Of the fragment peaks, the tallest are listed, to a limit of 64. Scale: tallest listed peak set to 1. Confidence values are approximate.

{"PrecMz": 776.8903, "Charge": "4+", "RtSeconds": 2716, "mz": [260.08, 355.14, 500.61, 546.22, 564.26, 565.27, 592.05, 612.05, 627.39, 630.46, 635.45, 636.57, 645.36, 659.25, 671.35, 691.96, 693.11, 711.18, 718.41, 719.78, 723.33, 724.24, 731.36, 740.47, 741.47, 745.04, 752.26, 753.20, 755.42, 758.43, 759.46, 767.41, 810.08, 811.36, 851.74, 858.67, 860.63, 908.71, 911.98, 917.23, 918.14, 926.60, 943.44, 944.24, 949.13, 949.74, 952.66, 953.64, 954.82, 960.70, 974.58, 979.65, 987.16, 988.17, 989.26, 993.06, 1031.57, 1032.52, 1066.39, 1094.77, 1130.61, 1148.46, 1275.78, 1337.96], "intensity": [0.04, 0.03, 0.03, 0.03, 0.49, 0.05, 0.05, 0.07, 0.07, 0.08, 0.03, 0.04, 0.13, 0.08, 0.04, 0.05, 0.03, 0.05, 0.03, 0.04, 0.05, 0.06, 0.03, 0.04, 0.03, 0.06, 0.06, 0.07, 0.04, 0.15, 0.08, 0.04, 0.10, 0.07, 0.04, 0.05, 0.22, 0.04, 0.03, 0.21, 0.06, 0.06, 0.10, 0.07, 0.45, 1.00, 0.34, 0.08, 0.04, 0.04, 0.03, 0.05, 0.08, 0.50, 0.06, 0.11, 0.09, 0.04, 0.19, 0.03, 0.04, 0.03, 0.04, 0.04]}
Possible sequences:
- KPEQEQAYGVAAITDEDLRWLRC[Carbamidomethyl]DIK	99%
Mods: carbamidomethylation on C23
Molecular formula: C135H214N38O44S
Monoisotopic mass: 3103.5397 Da
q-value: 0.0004
Protein's organism: Bacillus subtilis
Peaks accounted for:
| m/z | ion |
|---|---|
| 260.08 | y2 |
| 355.14 | b3 |
| 630.46 | y9^2+ |
| 723.33 | b6-NH3 |
| 740.47 | b6 |
| 810.08 | y12^2+ |
| 811.36 | b7 |
| 860.63 | y13^2+ |
| 917.23 | y14^2+ |
| 943.44 | y15-H2O^2+ or b24-H2O^3+ |
| 949.13 | b24^3+ |
| 952.66 | y15^2+ |
| 974.58 | b8 |
| 988.17 | y16^2+ |
| 993.06 | y25^3+ |
| 1031.57 | b9 |
| 1032.52 | b9 isotope |
| 1066.39 | y18^2+ |
| 1130.61 | b10 |

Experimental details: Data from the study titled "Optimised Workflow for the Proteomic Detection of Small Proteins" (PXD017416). The sample under study is from Bacillus subtilis subsp. subtilis str. 168. Sample conditions: strain: 168 trp+; material: cells (intracellular proteins); extract: Lys-C digest; method: LTQ Orbitrap Elite, CID. Dissociation method: CID. MS2 resolution: low (0.5 m/z tolerance).